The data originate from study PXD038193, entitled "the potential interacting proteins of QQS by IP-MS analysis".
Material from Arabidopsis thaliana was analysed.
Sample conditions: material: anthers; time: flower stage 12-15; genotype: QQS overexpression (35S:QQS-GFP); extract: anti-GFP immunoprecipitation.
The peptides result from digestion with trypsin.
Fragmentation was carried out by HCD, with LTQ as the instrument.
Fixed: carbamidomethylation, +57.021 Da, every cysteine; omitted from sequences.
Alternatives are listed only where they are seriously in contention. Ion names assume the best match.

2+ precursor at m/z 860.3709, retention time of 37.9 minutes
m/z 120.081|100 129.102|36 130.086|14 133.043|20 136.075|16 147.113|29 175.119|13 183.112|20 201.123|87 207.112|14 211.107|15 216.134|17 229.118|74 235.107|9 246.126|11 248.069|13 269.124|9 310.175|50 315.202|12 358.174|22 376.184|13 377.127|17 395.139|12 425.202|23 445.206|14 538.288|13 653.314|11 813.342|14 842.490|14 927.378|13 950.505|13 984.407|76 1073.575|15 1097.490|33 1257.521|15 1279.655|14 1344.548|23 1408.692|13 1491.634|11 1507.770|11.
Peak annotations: 147.113 y1 +K, 310.175 y2 +Y, 425.202 y3 +D, 538.288 y4 +L, 653.314 y5 +D, 813.342 y6 +C, 927.378 y7 +N, 984.407 y8 +G, 1097.490 y9 +L, 1257.521 y10 +C, 1344.548 y11 +S, 1491.634 y12 +F, 229.118 b2 +EV, 376.184 b3 +F, 129.102 y1-18, 130.086 y1-17, 211.107 b2-18, 358.174 b3-18, 445.206 b4-18, 201.123 a2, 207.112 int. FS-28, 235.107 int. FS, 248.069 int. SC, 377.127 int. FSC-18, 395.139 int. FSC, 120.081 imm. F, 133.043 imm. C(cam), 136.075 imm. Y
Top candidate: EVFSCLGNCDLDYK [99%]
Chemical formula: C73H110N18O26S2
Calculated mass: 1718.7280 Da
Cleavages seen: 12 of 13
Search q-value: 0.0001
Neutral mass: 1718.727 Da